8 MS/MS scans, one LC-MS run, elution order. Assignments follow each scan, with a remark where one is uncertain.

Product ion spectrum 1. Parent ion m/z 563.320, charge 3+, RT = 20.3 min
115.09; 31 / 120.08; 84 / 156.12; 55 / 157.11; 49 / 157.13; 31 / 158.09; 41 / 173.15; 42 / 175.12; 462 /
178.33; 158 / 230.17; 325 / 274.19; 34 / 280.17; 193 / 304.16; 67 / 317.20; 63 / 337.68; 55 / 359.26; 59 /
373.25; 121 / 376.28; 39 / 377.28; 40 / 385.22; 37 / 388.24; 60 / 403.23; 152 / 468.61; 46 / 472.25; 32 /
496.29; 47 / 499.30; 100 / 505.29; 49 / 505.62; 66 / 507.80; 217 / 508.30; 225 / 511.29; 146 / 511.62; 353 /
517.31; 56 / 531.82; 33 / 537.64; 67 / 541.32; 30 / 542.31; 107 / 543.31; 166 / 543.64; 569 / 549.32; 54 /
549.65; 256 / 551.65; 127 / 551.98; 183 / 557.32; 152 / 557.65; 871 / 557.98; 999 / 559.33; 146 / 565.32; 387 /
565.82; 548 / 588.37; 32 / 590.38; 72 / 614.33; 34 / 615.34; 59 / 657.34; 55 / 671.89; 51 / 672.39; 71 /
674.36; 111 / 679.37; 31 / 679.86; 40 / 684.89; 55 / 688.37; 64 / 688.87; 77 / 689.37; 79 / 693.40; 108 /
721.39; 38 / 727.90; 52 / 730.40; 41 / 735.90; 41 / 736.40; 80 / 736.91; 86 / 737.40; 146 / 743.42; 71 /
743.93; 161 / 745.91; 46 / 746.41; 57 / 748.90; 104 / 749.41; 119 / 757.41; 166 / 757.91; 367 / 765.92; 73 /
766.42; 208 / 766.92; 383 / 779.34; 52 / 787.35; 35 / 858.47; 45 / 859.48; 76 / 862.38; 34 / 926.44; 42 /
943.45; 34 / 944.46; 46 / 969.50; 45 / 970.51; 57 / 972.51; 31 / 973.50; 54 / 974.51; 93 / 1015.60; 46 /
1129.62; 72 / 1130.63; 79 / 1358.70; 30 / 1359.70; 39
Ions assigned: 557.98 (p-NH3³⁺ isotope), 557.65 (p-NH3³⁺), 175.12 (y1), 565.32 (b7²⁺), 230.17 (tag ion), 508.30 (b6²⁺ isotope), 507.80 (b6²⁺), 280.17 (y4²⁺), 557.32 (p-H2O³⁺), 559.33 (y4), 373.25 (b3²⁺), 749.41 (b10-NH3²⁺ isotope), 674.36 (y5), 542.31 (y4-NH3), 748.90 (b10-NH3²⁺), 1130.63 (b7 isotope), 1129.62 (b7), 304.16 (y2), 317.20 (b1), 388.24 (b2), 337.68 (y5²⁺), 157.11 (y1-H2O), 926.44 (y8-NH3), 158.09 (y1-NH3), 385.22 (int VRE), 943.45 (y8), 541.32 (y4-H2O)
Matches:
1. [TMT6plex]-SAK[TMT6plex]PGDDVRER | firm
Measured neutral mass: 1686.938 Da

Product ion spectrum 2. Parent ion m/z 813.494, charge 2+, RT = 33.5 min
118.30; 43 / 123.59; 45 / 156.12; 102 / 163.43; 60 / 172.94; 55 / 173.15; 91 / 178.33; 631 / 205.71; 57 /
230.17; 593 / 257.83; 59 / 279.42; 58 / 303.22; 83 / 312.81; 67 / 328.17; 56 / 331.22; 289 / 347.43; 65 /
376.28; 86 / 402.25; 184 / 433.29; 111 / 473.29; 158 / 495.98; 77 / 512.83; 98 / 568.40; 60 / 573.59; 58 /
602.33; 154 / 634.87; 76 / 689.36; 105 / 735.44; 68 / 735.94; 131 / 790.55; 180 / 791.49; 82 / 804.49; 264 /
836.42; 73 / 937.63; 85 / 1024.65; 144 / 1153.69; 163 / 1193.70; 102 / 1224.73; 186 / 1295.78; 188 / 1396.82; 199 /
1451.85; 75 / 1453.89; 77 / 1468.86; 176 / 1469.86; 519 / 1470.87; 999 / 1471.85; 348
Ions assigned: 230.17 (tag ion), 331.22 (b1), 804.49 (p-H2O²⁺), 1295.78 (y8), 1224.73 (y7), 402.25 (b2), 790.55 (y3), 1153.69 (y6), 473.29 (b3), 602.33 (b4), 1024.65 (y5), 433.29 (y2), 689.36 (b5), 1193.70 (b7), 512.83 (y5²⁺), 376.28 (y1), 937.63 (y4), 303.22 (a1), 836.42 (b6)
Matches:
1. [TMT6plex]-TAAESFK[TMT6plex]GK[TMT6plex] | firm
Measured neutral mass: 1624.973 Da

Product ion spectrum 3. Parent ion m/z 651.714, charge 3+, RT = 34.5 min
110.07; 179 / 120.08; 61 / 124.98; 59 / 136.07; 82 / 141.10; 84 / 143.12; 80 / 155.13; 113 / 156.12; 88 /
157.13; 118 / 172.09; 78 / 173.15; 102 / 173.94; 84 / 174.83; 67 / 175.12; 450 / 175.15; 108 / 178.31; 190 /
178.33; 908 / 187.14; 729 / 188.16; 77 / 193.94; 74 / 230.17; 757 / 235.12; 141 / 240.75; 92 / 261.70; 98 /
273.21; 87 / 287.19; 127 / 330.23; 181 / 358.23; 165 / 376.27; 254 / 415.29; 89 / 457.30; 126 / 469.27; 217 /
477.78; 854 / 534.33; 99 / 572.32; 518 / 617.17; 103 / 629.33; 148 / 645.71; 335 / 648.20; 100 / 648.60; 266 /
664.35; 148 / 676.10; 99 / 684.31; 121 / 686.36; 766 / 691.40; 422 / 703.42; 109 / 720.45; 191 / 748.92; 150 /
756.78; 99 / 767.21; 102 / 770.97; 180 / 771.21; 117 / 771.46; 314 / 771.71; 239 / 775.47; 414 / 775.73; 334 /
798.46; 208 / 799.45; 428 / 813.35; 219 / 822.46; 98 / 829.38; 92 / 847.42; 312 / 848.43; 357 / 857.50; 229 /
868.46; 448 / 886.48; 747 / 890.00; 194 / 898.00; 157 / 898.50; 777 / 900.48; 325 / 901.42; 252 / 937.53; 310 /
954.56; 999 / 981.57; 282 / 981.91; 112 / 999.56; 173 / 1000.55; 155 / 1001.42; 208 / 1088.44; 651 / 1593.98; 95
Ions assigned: 954.56 (y6), 477.78 (y6²⁺), 686.36 (b6), 230.17 (tag ion), 886.48 (b8), 572.32 (b4), 175.12 (y1), 868.46 (b8-H2O), 799.45 (b7), 691.40 (y11²⁺), 645.71 (p-H2O³⁺), 771.46 (a7), 937.53 (y6-NH3), 981.57 (b9-H2O), 857.50 (y5), 469.27 (y6-NH3²⁺), 798.46 (y13²⁺), 890.00 (b14²⁺), 720.45 (y4), 330.23 (a2), 110.07 (H immonium), 999.56 (b9), 358.23 (b2), 748.92 (y12²⁺), 629.33 (b5), 235.12 (int PH), 287.19 (b1), 457.30 (b3), 703.42 (y4-NH3), 534.33 (y7²⁺)
Matches:
1. [TMT6plex]-GAVDGGLSIPHSTK[TMT6plex]R | firm
Measured neutral mass: 1952.120 Da

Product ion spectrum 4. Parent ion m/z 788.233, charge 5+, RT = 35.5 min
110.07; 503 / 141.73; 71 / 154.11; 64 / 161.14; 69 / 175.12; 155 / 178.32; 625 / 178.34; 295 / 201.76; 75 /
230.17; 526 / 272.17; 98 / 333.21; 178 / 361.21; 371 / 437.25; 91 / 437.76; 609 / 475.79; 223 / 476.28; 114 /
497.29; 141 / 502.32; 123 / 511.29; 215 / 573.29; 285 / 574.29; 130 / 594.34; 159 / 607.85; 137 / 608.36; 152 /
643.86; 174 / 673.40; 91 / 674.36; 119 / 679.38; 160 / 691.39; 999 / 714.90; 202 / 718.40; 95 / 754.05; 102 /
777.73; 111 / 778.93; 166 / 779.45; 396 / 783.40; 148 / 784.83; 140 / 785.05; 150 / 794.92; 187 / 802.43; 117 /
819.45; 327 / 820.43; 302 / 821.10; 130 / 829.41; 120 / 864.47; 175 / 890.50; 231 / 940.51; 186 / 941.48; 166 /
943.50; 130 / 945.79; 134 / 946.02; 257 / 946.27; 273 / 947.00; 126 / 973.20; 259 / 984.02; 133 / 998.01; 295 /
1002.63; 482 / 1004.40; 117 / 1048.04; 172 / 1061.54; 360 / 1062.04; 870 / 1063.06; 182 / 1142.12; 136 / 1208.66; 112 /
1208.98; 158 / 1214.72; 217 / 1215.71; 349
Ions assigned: 437.76 (b4²⁺), 230.17 (tag ion), 110.07 (H immonium), 819.45 (b12-H2O²⁺), 475.79 (y6²⁺), 511.29 (b5²⁺), 714.90 (b10²⁺), 794.92 (y12²⁺), 940.51 (y22³⁺), 643.86 (b8²⁺), 778.93 (b11²⁺), 679.38 (b9²⁺), 175.12 (y1), 784.83 (p-NH3⁵⁺), 272.17 (y2)
Matches:
1. [TMT6plex]-GDK[TMT6plex]DFPPAAAQVAHQK[TMT6plex]PHASMDK[TMT6plex]HPSPR | good
Measured neutral mass: 3936.129 Da

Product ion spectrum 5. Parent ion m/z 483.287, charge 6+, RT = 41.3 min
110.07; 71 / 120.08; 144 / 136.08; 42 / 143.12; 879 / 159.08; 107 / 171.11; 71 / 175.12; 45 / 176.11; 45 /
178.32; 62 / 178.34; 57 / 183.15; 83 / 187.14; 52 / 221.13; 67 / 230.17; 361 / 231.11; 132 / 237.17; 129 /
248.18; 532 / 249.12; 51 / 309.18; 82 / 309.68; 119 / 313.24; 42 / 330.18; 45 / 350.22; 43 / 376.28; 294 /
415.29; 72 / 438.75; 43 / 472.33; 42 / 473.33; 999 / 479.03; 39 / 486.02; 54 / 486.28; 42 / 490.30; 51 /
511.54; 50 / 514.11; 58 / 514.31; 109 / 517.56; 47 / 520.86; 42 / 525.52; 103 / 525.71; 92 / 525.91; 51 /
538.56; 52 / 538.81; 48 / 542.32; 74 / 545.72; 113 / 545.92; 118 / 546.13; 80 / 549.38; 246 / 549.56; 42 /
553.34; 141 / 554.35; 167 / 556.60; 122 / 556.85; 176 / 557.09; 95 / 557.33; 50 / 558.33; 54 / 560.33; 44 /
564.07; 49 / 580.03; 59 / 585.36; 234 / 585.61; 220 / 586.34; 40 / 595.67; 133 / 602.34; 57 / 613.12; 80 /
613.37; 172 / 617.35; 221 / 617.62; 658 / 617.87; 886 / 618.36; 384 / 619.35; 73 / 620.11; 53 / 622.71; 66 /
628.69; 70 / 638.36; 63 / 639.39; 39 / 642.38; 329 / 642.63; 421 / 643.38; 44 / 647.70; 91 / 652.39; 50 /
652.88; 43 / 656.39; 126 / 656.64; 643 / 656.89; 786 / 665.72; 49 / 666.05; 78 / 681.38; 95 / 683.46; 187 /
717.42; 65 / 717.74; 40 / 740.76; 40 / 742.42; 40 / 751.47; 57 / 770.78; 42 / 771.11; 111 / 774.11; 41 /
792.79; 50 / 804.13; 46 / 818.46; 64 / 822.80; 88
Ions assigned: 473.33 (y2), 230.17 (tag ion), 376.28 (y1), 549.38 (y6²⁺), 683.46 (y4), 237.17 (y2²⁺), 110.07 (H immonium), 520.86 (y5²⁺)
Matches:
1. [TMT6plex]-GITGVEDK[TMT6plex]ESWHGK[TMT6plex]PLPK[TMT6plex] | good
Measured neutral mass: 2893.678 Da

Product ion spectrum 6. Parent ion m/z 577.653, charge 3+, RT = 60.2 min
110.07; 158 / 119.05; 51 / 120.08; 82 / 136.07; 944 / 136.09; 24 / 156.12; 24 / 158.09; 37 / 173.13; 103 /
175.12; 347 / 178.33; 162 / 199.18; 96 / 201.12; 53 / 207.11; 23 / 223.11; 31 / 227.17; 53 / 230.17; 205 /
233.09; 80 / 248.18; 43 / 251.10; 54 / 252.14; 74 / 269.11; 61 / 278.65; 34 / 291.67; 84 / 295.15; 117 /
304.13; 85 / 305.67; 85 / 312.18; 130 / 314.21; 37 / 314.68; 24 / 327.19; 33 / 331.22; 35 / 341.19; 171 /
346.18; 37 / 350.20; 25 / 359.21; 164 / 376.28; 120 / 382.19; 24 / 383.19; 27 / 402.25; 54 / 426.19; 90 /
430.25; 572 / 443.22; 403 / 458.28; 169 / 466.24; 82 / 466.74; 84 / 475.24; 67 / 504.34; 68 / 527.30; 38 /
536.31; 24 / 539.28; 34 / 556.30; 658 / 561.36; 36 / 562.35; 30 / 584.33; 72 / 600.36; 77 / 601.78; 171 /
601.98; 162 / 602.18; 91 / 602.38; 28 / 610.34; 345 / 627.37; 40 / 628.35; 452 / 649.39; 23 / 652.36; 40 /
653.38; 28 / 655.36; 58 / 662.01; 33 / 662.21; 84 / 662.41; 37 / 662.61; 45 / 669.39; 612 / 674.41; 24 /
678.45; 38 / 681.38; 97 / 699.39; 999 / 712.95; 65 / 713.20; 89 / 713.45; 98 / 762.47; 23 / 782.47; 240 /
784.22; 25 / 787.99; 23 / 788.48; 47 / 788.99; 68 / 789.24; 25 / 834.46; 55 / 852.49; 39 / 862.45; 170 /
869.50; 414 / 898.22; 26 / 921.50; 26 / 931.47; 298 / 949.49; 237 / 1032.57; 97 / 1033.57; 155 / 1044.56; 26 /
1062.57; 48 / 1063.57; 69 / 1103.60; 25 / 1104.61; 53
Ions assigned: 699.39 (b5), 136.07 (Y immonium), 556.30 (y4), 669.39 (y5), 430.25 (b2), 628.35 (b4), 869.50 (y7), 443.22 (y3), 175.12 (y1), 610.34 (b4-H2O), 931.47 (b7-H2O), 782.47 (y6), 949.49 (b7), 230.17 (tag ion), 862.45 (b6), 359.21 (b1), 110.07 (H immonium), 312.18 (y2), 295.15 (y2-NH3), 173.13 (int SL-CO), 681.38 (b5-H2O), 1032.57 (y8), 199.18 (int LL-CO), 426.19 (y3-NH3), 233.09 (int YS-H2O), 600.36 (a4), 269.11 (int MH), 834.46 (a6), 402.25 (a2), 251.10 (int YS), 201.12 (int SL), 227.17 (int LL), 1062.57 (b8), 652.36 (y5-NH3), 527.30 (b3), 314.21 (int SLL), 158.09 (y1-NH3), 331.22 (a1), 539.28 (y4-NH3), 278.65 (y4²⁺), 223.11 (int YS-CO), 1044.56 (b8-H2O), 1103.60 (y9), 382.19 (int IMH)
Matches:
1. [TMT6plex]-EAPTAYSLLIMHR | firm
Measured neutral mass: 1729.937 Da

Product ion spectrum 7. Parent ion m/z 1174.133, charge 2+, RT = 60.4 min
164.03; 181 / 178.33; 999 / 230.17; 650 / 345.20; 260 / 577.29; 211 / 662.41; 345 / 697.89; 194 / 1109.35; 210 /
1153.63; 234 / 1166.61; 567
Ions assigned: 230.17 (tag ion), 662.41 (y4), 345.20 (b1), 577.29 (b3)
Matches:
1. [TMT6plex]-DMTMFVTASK[TMT6plex]DNTAK[TMT6plex] | tentative
Measured neutral mass: 2346.251 Da

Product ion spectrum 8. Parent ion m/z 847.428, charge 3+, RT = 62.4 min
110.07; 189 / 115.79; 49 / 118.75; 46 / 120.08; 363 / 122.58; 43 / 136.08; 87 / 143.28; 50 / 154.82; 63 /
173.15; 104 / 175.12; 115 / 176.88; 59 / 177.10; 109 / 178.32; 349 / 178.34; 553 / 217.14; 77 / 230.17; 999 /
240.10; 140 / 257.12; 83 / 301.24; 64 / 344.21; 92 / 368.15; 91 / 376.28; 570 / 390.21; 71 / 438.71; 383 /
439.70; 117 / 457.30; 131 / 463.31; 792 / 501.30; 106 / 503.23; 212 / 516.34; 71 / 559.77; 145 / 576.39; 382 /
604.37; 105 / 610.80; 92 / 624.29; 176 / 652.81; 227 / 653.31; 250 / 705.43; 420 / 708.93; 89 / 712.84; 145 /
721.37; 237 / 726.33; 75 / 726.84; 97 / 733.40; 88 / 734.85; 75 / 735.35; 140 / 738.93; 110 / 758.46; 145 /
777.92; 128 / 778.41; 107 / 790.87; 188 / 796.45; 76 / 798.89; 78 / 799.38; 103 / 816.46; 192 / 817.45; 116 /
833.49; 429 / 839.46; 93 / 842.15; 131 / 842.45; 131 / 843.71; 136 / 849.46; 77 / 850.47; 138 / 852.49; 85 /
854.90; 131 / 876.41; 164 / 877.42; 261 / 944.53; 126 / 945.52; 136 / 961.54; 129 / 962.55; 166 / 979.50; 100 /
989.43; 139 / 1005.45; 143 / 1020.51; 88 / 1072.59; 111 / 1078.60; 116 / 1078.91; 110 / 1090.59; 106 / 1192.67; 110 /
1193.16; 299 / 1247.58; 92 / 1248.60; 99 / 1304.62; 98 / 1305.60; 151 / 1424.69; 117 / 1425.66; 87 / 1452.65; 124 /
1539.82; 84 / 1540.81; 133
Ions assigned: 230.17 (tag ion), 463.31 (y2), 376.28 (y1), 833.49 (y5), 705.43 (y4), 438.71 (b5²⁺), 576.39 (y3), 120.08 (F immonium), 653.31 (b9²⁺ isotope), 652.81 (b9²⁺), 503.23 (b6²⁺), 816.46 (y5-NH3), 624.29 (b8²⁺), 876.41 (b5), 559.77 (b7²⁺), 1005.45 (b6), 961.54 (y6), 944.53 (y6-NH3), 1072.59 (y7-NH3), 501.30 (b2), 1304.62 (b9), 726.84 (b10²⁺ isotope), 1247.58 (b8), 344.21 (y4-H2O²⁺), 1020.51 (y15²⁺), 726.33 (b10²⁺)
Matches:
1. [TMT6plex]-RDEMDELEGFQQQELSK[TMT6plex] | firm
Measured neutral mass: 2539.262 Da

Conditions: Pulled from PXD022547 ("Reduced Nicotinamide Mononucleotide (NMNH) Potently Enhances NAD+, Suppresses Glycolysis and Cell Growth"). organism=Homo sapiens. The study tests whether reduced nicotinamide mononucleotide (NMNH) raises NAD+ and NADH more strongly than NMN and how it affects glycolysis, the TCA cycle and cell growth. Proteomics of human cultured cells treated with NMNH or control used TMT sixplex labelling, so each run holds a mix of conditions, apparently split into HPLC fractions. Proteins extracted in 8 M urea, reduced, alkylated, trypsin digested 14 h, TMT sixplex labelled, pooled, desalted, HPLC fractionated; nano-LC-MS/MS on Orbitrap Fusion Lumos in data-dependent acquisition. Recorded for this sample: material: cultured cells. Cleaved with trypsin. Data were collected with HCD fragmentation on Orbitrap Fusion Lumos.